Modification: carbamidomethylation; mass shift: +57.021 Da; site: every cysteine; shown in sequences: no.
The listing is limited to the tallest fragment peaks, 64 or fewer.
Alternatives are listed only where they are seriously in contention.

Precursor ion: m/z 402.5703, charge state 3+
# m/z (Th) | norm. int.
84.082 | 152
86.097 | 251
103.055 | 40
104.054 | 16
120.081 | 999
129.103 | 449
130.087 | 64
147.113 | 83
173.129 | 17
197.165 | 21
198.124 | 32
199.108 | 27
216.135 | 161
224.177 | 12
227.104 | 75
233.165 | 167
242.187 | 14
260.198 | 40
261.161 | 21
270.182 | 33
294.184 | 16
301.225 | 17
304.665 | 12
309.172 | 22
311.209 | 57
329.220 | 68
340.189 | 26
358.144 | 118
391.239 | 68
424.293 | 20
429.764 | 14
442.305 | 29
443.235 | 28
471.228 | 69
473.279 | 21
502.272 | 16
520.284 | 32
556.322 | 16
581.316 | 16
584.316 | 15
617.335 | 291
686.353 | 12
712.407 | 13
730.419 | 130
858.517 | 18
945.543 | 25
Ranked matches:
* FLSKLPEMLK (0.99)
PTMs: none; Formula: C57H96N12O14S; Error: +0.1 ppm; Share of listed intensity explained: 93%; Bond coverage: 8 of 9; Protein match: Glutathione S-transferase class-mu 26 kDa isozyme (P08515); Protein positions: 122-131; Protein's organism: Schistosoma japonicum; Neutral mass: 1204.689 Da
Ion assignments:
84.082	immonium K-NH3
86.097	immonium L/I
104.054	immonium M
120.081	immonium F
129.103	y1-H2O
130.087	y1-NH3
147.113	y1
198.124	int(SK-H2O)
199.108	int(PE-CO)
216.135	int(SK)
227.104	int(PE)
233.165	a2
242.187	y2-H2O
260.198	y2
261.161	b2
309.172	y5 2+
311.209	int(LSK-H2O)
329.220	int(LSK)
340.189	int(LPE)
358.144	int(PEM)
391.239	y3
429.764	y7 2+
442.305	int(LSKL)
471.228	int(LPEM)
473.279	y8 2+
502.272	y4-H2O
520.284	y4
617.335	y5
712.407	y6-H2O
730.419	y6
858.517	y7
945.543	y8

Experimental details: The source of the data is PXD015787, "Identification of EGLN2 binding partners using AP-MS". This one is from Homo sapiens. GST pull-down from cell lysates; proteins reduced, alkylated and trypsin-digested overnight; peptides desalted and analysed by nanoLC-MS/MS on Easy nLC 1000 coupled to Q Exactive HF. Experimental condition: material: cell lysate GST pull-down; extract: GST affinity purification, tryptic peptides. Proteins were proteolysed with trypsin. Acquired with HCD fragmentation.